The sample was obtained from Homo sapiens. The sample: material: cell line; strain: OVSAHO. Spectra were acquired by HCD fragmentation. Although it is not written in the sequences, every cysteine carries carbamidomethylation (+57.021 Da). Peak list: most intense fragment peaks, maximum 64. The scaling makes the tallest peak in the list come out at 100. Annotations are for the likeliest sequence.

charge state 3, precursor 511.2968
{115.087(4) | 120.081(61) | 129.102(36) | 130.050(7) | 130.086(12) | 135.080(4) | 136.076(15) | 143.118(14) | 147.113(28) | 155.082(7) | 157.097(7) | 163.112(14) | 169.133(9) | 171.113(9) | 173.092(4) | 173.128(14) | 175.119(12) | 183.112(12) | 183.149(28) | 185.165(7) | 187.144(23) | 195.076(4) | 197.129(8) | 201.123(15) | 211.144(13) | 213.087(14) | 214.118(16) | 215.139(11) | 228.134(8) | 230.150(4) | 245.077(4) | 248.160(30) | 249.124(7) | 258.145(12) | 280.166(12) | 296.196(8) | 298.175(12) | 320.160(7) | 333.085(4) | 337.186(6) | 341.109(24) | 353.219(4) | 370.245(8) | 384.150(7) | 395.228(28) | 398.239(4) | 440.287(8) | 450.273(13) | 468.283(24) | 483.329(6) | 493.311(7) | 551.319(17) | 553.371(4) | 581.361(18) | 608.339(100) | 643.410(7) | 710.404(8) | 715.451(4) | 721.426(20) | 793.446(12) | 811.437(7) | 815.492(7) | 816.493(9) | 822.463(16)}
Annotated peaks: immonium F 120.081, y1-H2O+ 129.102, y1-NH3+ 130.086, internal-LG-CO 143.118, y1+ 147.113, internal-GV 157.097, internal-LG 171.113, internal-LS-CO 173.128, internal-LS-H2O 183.112, a2+ 183.149, internal-TL-CO 187.144, internal-TL-H2O 197.129, internal-LS 201.123, b2+ 211.144, internal-GGV 214.118, internal-TL 215.139, internal-LGG 228.134, y2-H2O+ 230.150, y2+ 248.160, internal-FT 249.124, internal-SLG 258.145, b3-H2O+ 280.166, b3+ 298.175, y3+ 395.228, a5+ 440.287, b5-H2O+ 450.273, b5+ 468.283, y5+ 551.319, a6+ 553.371, b6+ 581.361, y6+ 608.339, b7+ 710.404, y7+ 721.426, b8-H2O+ 793.446, y8+ 822.463
ID: PLSLGIETLGGVFTK [0.99]
Theoretical neutral mass: 1530.8657 Da
Error: +1.8 ppm
Backbone bonds with an ion: 11 of 14
Precursor neutral mass: 1530.869 Da